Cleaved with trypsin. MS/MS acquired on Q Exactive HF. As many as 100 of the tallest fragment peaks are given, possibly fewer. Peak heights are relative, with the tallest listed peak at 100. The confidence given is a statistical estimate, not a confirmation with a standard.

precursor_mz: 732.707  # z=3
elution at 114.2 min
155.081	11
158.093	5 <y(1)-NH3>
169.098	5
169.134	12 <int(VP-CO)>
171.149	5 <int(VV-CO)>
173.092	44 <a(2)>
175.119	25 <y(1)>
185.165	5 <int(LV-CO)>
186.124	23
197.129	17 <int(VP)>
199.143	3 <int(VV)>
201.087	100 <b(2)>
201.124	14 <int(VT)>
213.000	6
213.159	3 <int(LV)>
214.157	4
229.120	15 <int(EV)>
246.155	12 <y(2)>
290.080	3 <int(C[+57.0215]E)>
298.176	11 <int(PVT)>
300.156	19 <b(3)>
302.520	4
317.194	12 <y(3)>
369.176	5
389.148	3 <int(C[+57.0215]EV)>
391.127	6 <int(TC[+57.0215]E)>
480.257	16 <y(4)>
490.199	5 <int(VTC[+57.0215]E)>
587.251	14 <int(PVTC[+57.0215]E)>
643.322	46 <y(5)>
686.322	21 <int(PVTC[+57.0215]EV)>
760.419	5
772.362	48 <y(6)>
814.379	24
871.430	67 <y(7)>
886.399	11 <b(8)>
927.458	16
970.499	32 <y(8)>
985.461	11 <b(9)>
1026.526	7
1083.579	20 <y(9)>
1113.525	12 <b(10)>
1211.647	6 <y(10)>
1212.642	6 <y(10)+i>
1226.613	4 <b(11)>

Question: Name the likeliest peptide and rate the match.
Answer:
  AEVPVTC[+57.0215]EVQLVVEYYAAR (prob. 99%)

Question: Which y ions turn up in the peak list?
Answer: y1, y2, y3, y4, y5, y6, y7, y8, y9 and y10.

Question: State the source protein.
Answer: 30S ribosomal protein S4 (rpsD, A0ACD4BAF8, Microbacterium maritypicum), residues 191 to 209.

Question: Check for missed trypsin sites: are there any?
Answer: No missed cleavages.

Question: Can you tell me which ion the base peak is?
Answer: The peak at m/z 201.087 is the ion b(2), which here means the first 2 residues (AE), charge 1+.